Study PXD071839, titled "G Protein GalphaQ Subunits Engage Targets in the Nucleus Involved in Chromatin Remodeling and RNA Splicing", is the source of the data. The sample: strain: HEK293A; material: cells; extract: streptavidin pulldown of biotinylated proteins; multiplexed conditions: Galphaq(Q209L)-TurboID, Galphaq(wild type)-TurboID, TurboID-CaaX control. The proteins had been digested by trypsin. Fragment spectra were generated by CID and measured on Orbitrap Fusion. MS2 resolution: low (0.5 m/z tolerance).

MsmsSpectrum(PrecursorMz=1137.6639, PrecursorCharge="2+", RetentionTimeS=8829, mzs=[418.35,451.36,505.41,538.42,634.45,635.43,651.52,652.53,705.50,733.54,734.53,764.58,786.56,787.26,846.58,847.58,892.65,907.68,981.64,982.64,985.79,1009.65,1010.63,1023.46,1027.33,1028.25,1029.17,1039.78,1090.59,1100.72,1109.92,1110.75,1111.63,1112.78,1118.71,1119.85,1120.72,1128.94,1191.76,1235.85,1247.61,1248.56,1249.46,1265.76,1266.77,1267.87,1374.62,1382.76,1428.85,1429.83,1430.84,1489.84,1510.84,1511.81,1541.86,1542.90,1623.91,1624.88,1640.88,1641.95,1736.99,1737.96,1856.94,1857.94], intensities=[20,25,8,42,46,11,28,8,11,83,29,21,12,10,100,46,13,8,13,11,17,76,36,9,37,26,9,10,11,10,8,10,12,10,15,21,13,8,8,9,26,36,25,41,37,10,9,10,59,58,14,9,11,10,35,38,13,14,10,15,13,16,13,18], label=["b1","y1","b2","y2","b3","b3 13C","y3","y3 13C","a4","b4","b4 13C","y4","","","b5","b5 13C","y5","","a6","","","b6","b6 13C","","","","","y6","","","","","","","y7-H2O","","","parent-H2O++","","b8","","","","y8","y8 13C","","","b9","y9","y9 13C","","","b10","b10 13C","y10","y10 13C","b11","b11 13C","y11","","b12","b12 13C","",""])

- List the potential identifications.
  (tmtpro)-LSEVIYEPFQLLSK(tmtpro) (0.99)

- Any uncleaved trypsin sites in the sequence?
  No site was missed.